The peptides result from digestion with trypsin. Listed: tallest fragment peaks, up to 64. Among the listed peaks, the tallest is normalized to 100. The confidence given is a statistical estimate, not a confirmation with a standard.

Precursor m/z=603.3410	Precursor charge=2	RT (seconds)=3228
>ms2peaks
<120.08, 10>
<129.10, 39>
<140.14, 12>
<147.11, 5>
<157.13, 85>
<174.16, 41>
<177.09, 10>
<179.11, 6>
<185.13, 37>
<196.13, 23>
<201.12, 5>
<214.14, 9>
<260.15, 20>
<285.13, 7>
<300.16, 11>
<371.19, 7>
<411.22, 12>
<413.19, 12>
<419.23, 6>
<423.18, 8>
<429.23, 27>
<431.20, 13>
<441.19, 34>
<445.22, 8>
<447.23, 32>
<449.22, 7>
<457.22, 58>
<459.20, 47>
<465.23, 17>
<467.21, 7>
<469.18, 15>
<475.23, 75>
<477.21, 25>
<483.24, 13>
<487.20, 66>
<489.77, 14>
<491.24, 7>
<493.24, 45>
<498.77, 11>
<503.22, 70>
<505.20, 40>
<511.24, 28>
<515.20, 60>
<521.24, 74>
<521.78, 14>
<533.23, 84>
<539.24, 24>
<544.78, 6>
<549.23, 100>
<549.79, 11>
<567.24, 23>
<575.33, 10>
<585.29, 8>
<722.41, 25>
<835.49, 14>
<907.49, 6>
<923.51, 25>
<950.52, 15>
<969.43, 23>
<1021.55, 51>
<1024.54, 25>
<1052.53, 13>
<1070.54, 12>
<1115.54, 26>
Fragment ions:
- y1 +K, 147.11
- y5, 575.33
- y6 +F, 722.41
- y7 +I, 835.49
- y8 +D, 950.52
- y9 +A, 1021.55
- b2 +AI, 185.13
- b4 +AD, 371.19
- y1-H2O, 129.10
- a2, 157.13
- imm(F), 120.08
Interpretation: AIADIFISVEK (confidence 99%)
Modified residues: none
Molecular formula: C56H92N12O17
Precursor mass error: -2.4 ppm
Cleavages seen: 6 of 10
Precursor neutral mass: 1204.667 Da